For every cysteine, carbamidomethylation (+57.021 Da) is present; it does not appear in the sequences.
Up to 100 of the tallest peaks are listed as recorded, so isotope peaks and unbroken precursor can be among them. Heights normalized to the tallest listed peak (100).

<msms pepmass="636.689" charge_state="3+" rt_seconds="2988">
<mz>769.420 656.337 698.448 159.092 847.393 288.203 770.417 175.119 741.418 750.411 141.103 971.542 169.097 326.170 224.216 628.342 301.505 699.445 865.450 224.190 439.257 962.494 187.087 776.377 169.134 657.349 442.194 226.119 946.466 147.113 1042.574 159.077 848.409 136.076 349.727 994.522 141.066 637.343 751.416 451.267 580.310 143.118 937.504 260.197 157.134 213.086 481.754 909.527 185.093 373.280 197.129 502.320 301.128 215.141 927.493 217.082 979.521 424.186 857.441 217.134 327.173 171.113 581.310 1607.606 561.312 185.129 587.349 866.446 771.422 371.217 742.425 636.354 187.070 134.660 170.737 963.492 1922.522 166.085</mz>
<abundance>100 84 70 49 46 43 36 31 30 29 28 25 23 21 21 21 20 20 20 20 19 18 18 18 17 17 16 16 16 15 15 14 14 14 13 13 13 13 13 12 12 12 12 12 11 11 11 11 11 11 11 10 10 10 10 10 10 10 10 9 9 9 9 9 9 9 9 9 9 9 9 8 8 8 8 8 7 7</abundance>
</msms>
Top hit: AIERGELPAGTDPVELLK [99%]
Calculated mass: 1907.0364 Da
Intensity explained: 38%
Bonds covered: 11 of 17
Observed mass: 1907.045 Da
Stretches of unproven order: A1-I2, E3-E6, T11-D12, P13-V14
Identified fragments:
ion	m/z
y1	147.113
y2	260.197
y3	373.280
y4	502.320
y6	698.448
y6^2	349.727
y9	971.542
y10	1042.574
b2	185.129
b6	656.337
b7	769.420
b9	937.504
b10	994.522
y11-18^2	561.312
a2	157.134
a6	628.342
int. PAG	226.119
int. PVE	326.170
int. PVEL	439.257
int. PAGTD	442.194
int. PVE M+1	327.173
y6 M+1	699.445

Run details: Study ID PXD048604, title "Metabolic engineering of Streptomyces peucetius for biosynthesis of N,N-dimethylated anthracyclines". The sample derives from Streptomyces peucetius subsp. caesius. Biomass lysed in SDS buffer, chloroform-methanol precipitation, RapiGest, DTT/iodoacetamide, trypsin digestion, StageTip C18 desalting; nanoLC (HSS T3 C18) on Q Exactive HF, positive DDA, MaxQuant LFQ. Digestion enzyme: trypsin. Fragmentation: HCD; instrument: Q Exactive HF.